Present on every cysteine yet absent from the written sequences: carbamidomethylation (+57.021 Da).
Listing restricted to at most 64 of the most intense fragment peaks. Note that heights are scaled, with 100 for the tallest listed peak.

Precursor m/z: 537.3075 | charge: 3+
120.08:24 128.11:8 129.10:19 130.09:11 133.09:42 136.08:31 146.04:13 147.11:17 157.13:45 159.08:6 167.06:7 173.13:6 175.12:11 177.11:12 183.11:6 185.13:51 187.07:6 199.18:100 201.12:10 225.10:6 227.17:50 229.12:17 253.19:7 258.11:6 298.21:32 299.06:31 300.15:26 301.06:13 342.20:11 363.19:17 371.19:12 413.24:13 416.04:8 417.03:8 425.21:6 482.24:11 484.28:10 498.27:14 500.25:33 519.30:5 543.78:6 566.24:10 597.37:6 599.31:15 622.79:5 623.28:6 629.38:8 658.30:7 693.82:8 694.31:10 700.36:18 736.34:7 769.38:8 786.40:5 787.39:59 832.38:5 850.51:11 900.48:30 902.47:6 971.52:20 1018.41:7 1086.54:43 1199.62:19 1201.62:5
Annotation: y1-H2O+ at 129.10, y1-NH3+ at 130.09, y1+ at 147.11, internal LA-CO at 157.13, internal DA-CO at 159.08, internal LS-CO at 173.13, internal LS-H2O at 183.11, internal LA at 185.13, internal DA at 187.07, a2+ at 199.18, internal LS at 201.12, internal HS at 225.10, b2+ at 227.17, internal LD at 229.12, b3+ at 298.21, internal LDA at 300.15, internal LLD at 342.20, y3+ at 363.19, internal ALLD at 413.24, internal STVH at 425.21, y4-H2O+ at 482.24, y4+ at 500.25, y10++ at 543.78, y5+ at 599.31, y6+ at 700.36, y7-H2O+ at 769.38, y7+ at 787.39, y8+ at 900.48, y9+ at 971.52, y10+ at 1086.54, y11+ at 1199.62
Candidate: ILALLDALSTVHSQ[Deamidated]K, 0.99
Molecular formula: C72H124N18O23; Theoretical neutral mass: 1608.9087 Da; Precursor error: -5.0 ppm; From protein: Ribosome biogenesis protein BMS1 homolog (BMS1, Q14692); Residues: 1207-1221; Protein's organism: Homo sapiens; Stretches of unproven order: S13-Q14

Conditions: The sample material stems from Homo sapiens. Experimental condition: run type: fraction series; strain: HEK293; material: cells; dose: 250 µg peptide; fraction: 06. Peptides were produced with trypsin as the protease. Peptide fragmentation: HCD.